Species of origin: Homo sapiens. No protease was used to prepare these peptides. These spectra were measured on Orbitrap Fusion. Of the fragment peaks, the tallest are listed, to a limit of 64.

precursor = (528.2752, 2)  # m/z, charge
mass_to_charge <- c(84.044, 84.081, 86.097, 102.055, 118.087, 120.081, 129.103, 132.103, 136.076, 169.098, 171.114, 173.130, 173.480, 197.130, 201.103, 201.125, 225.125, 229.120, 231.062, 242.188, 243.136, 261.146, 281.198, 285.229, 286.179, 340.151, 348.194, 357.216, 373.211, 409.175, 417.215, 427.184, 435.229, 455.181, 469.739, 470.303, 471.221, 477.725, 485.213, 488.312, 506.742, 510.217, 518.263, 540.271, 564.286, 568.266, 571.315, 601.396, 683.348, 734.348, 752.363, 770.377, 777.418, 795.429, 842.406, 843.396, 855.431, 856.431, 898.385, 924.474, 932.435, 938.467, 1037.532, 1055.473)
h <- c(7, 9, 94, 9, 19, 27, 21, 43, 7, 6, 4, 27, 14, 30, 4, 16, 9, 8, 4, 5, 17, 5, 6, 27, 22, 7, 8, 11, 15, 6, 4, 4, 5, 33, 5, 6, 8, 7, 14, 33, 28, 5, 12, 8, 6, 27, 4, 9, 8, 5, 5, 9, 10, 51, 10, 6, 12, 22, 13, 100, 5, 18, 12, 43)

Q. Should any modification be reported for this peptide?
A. No modification to report.

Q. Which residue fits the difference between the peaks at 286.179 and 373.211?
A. Difference 87.032, in line with serine (S) (residue mass 87.032).

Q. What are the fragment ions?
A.
* 86.097 = immonium L/I
* 118.087 = y1
* 120.081 = immonium F
* 171.114 = y2-H2O
* 173.130 = a2
* 201.125 = b2
* 286.179 = y3
* 348.194 = b3
* 373.211 = y4
* 417.215 = b4-H2O
* 435.229 = b4
* 564.286 = b5-H2O
* 683.348 = b6
* 752.363 = b7-H2O
* 770.377 = b7
* 855.431 = y8
* 938.467 = b9

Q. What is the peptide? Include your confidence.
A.
1) SLFSFTSPAV	0.99

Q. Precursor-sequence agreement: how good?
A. +2.2 ppm, based on a calculated m/z of 528.2740.